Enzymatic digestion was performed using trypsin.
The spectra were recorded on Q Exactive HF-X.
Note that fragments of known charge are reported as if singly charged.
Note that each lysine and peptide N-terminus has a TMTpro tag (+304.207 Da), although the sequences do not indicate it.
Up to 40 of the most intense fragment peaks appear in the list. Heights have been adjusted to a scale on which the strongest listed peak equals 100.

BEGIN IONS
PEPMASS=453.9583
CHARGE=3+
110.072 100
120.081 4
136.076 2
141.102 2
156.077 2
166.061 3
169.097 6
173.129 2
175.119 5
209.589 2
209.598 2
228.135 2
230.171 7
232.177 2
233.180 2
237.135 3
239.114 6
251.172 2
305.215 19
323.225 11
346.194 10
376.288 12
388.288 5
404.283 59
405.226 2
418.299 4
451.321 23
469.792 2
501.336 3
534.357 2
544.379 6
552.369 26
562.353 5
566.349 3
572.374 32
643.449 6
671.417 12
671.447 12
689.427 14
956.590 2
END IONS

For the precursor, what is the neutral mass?
With 1.00728 as the proton mass, (m/z − 1.00728) × 3 = 1358.853 Da.

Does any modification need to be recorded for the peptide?
No, there is none to report.

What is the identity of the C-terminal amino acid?
Lysine, K.

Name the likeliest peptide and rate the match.
VPAVHTK
P(correct): 0.99

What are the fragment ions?
451.321 is y(1) | 552.369 is y(2) | 689.427 is y(3) | 956.590 is y(6) | 404.283 is b(1) | 501.336 is b(2) | 572.374 is b(3) | 671.447 is b(4) | 534.357 is y(2)-H2O | 671.417 is y(3)-H2O | 469.792 is y(6)-H2O²⁺ | 376.288 is a(1) | 544.379 is a(3) | 643.449 is a(4) | 141.102 is internal PA-CO | 169.097 is internal PA | 237.135 is internal VH | 239.114 is internal HT | 405.226 is internal PAVH | 110.072 is imm. H | 305.215 is tag ion

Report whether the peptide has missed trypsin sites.
The peptide contains none.

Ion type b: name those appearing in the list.
b1, b2, b3 and b4.

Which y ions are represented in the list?
y1, y2, y3 and y6.